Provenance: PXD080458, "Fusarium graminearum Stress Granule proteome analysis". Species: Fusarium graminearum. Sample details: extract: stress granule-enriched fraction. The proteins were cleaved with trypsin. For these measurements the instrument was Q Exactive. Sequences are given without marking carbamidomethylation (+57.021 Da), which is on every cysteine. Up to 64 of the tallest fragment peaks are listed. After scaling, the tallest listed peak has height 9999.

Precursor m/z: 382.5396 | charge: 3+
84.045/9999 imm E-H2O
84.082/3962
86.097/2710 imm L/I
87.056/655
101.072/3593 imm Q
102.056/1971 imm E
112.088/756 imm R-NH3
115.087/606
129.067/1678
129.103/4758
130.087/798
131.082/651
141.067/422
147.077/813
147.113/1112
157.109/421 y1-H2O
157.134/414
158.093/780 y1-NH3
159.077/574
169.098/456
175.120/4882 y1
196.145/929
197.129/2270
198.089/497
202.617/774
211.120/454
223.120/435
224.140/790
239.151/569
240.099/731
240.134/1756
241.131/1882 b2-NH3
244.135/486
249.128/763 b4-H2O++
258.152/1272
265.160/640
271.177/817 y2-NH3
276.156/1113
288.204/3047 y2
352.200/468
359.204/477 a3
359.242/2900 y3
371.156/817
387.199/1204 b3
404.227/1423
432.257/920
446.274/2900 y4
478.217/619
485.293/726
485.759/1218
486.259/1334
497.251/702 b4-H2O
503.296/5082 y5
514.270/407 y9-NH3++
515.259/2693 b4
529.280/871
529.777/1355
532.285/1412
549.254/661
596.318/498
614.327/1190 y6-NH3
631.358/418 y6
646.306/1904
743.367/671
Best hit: TREQQGSALR
Match probability: 99%
Elemental formula: C45H80N18O17; Mass error: +1.8 ppm; Explained intensity: 53%; Observed mass: 1144.597 Da